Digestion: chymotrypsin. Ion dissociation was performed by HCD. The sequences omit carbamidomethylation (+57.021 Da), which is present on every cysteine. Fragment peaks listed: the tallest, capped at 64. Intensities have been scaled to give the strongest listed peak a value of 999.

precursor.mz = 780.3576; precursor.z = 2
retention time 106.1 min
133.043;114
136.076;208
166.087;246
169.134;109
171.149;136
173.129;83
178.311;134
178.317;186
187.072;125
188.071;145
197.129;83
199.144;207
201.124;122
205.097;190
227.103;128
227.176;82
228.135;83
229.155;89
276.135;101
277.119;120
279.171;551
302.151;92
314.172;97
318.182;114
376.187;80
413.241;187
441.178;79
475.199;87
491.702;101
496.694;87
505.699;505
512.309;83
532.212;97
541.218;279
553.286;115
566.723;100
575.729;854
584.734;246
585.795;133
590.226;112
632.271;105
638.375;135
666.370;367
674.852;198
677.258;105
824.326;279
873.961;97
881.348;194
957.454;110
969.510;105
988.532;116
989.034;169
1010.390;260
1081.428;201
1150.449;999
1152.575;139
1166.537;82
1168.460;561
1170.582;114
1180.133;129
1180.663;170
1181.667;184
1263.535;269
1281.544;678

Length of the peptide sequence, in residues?
Peptide length = 14 residues.

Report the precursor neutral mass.
From (m/z − 1.00728) × 2 we get 1558.701 Da.

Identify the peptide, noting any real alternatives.
CKAN(+0.98)DSFGEASIIF
Match probability: 98%

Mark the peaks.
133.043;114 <a1>
136.076;208 <none>
166.087;246 <y1>
169.134;109 <none>
171.149;136 <none>
173.129;83 <int. SI-CO>
178.311;134 <none>
178.317;186 <none>
187.072;125 <int. AN(+0.98)>
188.071;145 <none>
197.129;83 <none>
199.144;207 <none>
201.124;122 <int. SI>
205.097;190 <int. FG>
227.103;128 <none>
227.176;82 <int. II>
228.135;83 <none>
229.155;89 <none>
276.135;101 <none>
277.119;120 <none>
279.171;551 <y2>
302.151;92 <none>
314.172;97 <none>
318.182;114 <none>
376.187;80 <none>
413.241;187 <none>
441.178;79 <b8++>
475.199;87 <b4>
491.702;101 <none>
496.694;87 <b9-H2O++>
505.699;505 <b9++>
512.309;83 <none>
532.212;97 <b10-H2O++>
541.218;279 <b10++>
553.286;115 <none>
566.723;100 <none>
575.729;854 <b11-H2O++>
584.734;246 <b11++>
585.795;133 <none>
590.226;112 <b5>
632.271;105 <b12-H2O++>
638.375;135 <none>
666.370;367 <none>
674.852;198 <none>
677.258;105 <b6>
824.326;279 <b7>
873.961;97 <none>
881.348;194 <b8>
957.454;110 <none>
969.510;105 <none>
988.532;116 <none>
989.034;169 <none>
1010.390;260 <b9>
1081.428;201 <b10>
1150.449;999 <b11-H2O>
1152.575;139 <none>
1166.537;82 <none>
1168.460;561 <b11>
1170.582;114 <none>
1180.133;129 <none>
1180.663;170 <none>
1181.667;184 <none>
1263.535;269 <b12-H2O>
1281.544;678 <b12>

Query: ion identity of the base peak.
The signal at m/z 1150.449 is annotated b11-H2O: the first 11 residues (CKANDSFGEAS), charge 1+ after loss of water.